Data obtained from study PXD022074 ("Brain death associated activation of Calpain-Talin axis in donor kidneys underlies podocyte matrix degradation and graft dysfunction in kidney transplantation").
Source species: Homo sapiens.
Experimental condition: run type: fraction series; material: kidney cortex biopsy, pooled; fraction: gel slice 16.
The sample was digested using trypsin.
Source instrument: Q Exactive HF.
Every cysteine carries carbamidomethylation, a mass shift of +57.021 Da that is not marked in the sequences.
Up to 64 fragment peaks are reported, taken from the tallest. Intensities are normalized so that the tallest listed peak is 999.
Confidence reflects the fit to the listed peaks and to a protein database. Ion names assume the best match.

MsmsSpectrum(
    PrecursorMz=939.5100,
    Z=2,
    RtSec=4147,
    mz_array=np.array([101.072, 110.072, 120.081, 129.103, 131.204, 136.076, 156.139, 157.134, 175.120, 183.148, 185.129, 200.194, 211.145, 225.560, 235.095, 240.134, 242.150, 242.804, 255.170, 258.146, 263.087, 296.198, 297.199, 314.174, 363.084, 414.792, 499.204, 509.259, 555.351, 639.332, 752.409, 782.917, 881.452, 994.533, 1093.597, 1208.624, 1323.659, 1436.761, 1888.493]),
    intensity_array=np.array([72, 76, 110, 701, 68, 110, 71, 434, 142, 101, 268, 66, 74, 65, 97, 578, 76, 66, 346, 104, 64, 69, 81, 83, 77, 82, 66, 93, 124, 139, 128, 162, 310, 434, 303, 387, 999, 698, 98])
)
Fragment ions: y11 at 1323.659, y12 at 1436.761, int(EK-H2O) at 240.134, a2 at 157.134, y8 at 994.533, y10 at 1208.624, y7 at 881.452, y9 at 1093.597, b2 at 185.129, y13 2+ at 782.917, y1 at 175.120, y5 at 639.332, y6 at 752.409, b5 at 555.351, immonium Y at 136.076, int(EK) at 258.146, b3 at 314.174
Call: AIEKIDDVLELYMGIR, 0.99
Chemical formula: C84H140N20O26S
Intensity explained: 67%
Cleavages seen: 11 of 15
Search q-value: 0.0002
Measured neutral mass: 1877.005 Da
Order not fixed by the main ion series: A1-I2, Y12-I15